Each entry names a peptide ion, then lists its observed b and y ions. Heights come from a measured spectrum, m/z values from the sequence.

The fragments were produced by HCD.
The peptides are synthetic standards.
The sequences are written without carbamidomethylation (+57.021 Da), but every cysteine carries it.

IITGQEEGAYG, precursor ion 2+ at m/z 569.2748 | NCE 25
'227.175': 0.10 b2
'239.103': 0.79 y2
'310.140': 0.02 y3
'328.223': 0.03 b3
'367.161': 0.02 y4
'496.204': 0.02 y5
'513.303': 0.05 b5
'625.246': 0.02 y6
'642.346': 0.05 b6
'771.388': 0.07 b7
'828.410': 0.28 b8
'899.447': 1.00 b9
'911.374': 0.05 y9

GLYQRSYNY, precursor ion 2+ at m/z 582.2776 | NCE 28
'171.113': 0.22 b2
'182.081': 0.46 y1
'296.124': 0.30 y2
'334.176': 0.08 b3
'353.188': 0.02 b6²⁺
'434.719': 0.02 b7²⁺
'459.187': 0.03 y3
'491.741': 0.07 b8²⁺
'497.225': 0.21 y7²⁺
'618.336': 0.14 b5
'702.321': 0.32 y5
'705.368': 0.15 b6
'830.379': 0.71 y6
'868.431': 0.68 b7
'982.474': 0.53 b8
'993.442': 1.00 y7

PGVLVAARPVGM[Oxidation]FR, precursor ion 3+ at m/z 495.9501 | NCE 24
'155.081': 0.32 b2
'254.150': 0.40 b3
'367.234': 0.20 b4
'382.742': 0.11 b8²⁺
'439.737': 0.02 y7²⁺
'466.302': 0.10 b5
'475.255': 0.11 y8²⁺
'510.774': 0.54 y9²⁺
'537.340': 0.03 b6
'560.308': 0.83 y10²⁺
'582.832': 0.01 b12²⁺
'616.850': 0.99 y11²⁺
'666.384': 0.46 y12²⁺
'694.895': 1.00 y13²⁺
'722.365': 0.06 y6

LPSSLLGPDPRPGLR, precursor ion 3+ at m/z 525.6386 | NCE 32
'175.119': 0.02 y1
'211.144': 0.02 b2
'348.219': 1.00 y6²⁺
'385.208': 0.04 b4
'442.277': 0.04 y4
'482.770': 0.05 y9²⁺
'498.292': 0.04 b5
'539.312': 0.06 y10²⁺
'595.854': 0.02 y11²⁺
'611.376': 0.02 b6
'639.370': 0.05 y12²⁺
'682.886': 0.10 y13²⁺
'695.431': 0.05 y6
'731.412': 0.05 y14²⁺
'880.477': 0.04 b9

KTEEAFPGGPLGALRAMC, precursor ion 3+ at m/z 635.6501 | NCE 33
'179.048': 0.60 y1
'230.150': 0.02 b2
'310.089': 0.04 y2
'402.200': 0.02 b7²⁺
'430.711': 0.07 b8²⁺
'459.222': 0.08 b9²⁺
'488.235': 0.03 b4
'494.757': 0.18 y9²⁺
'507.748': 0.04 b10²⁺
'523.268': 0.01 y10²⁺
'537.227': 0.11 y4
'559.272': 0.08 b5
'592.801': 0.02 b12²⁺
'600.305': 0.18 y12²⁺
'650.311': 0.19 y5
'673.839': 0.01 y13²⁺
'706.341': 0.34 b6
'721.348': 0.21 y6
'762.912': 0.03 b15²⁺
'778.370': 1.00 y7
'798.431': 0.02 b16²⁺
'860.415': 0.04 b8
'863.951': 0.02 b17²⁺
'891.454': 0.21 y8
'917.436': 0.51 b9
'988.507': 0.08 y9
'1045.528': 0.03 y10
'1102.550': 0.05 y11
'1199.602': 0.01 y12

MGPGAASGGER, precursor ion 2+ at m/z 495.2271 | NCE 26
'189.069': 0.03 b2
'286.122': 0.02 b3
'343.143': 0.02 b4
'401.196': 1.00 y9²⁺
'414.181': 0.06 b5
'418.204': 0.04 y4
'429.707': 0.22 y10²⁺
'485.218': 0.02 b6
'505.237': 0.10 y5
'576.274': 0.17 y6
'647.311': 0.06 y7
'704.332': 0.08 y8
'801.385': 0.04 y9
'858.406': 0.07 y10

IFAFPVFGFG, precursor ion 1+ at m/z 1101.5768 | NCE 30
'223.108': 0.32 y2
'261.160': 0.59 b2
'280.129': 0.07 y3
'332.197': 1.00 b3
'427.198': 0.40 y4
'479.265': 0.10 b4
'576.318': 0.11 b5
'623.319': 0.87 y6
'675.386': 0.16 b6
'770.387': 0.16 y7
'879.476': 0.07 b8